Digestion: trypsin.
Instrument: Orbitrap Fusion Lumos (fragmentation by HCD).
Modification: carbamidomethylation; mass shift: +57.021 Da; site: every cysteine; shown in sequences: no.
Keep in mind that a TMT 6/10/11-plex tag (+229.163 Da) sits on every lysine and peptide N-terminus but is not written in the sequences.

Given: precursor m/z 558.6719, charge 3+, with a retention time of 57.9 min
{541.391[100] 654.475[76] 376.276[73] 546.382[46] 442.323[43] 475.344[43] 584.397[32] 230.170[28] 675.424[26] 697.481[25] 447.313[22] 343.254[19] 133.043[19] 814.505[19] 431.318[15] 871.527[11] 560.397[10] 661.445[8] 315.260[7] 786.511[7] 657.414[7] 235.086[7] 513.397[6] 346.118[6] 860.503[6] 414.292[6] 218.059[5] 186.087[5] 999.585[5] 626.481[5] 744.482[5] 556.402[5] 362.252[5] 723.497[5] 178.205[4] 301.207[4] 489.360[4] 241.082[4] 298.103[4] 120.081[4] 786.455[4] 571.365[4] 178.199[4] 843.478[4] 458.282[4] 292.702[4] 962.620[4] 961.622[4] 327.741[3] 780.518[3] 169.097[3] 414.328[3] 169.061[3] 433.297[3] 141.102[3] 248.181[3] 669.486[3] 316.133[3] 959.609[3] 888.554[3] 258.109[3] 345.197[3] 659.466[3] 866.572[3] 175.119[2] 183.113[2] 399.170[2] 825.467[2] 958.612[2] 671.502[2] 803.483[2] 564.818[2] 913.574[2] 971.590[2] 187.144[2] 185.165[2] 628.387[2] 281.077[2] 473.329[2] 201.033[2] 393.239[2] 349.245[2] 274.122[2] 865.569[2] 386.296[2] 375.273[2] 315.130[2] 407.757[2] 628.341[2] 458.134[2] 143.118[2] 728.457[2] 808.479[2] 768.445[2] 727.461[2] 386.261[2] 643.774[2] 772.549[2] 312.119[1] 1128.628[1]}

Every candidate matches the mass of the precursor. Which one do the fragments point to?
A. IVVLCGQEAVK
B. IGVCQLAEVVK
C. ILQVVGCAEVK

A, that is, IVVLCGQEAVK.

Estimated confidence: secure
Peak identities: 133.043 (C(cam) immonium); 186.087 (int(GQ)); 218.059 (int(CG)); 230.170 (whole tag); 258.109 (int(QE)); 274.122 (int(LC)); 315.130 (int(GQE)); 315.260 (a1); 343.254 (b1); 346.118 (int(CGQ)); 376.276 (y1); 393.239 (y5-H2O++); 414.328 (a2); 442.323 (b2); 475.344 (y2); 513.397 (a3); 541.391 (b3); 546.382 (y3); 626.481 (a4); 654.475 (b4); 657.414 (y4-H2O); 675.424 (y4); 786.455 (y5-NH3); 786.511 (a5); 803.483 (y5); 814.505 (b5); 843.478 (y6-NH3); 860.503 (y6); 871.527 (b6); 971.590 (a7); 999.585 (b7); 1128.628 (b8)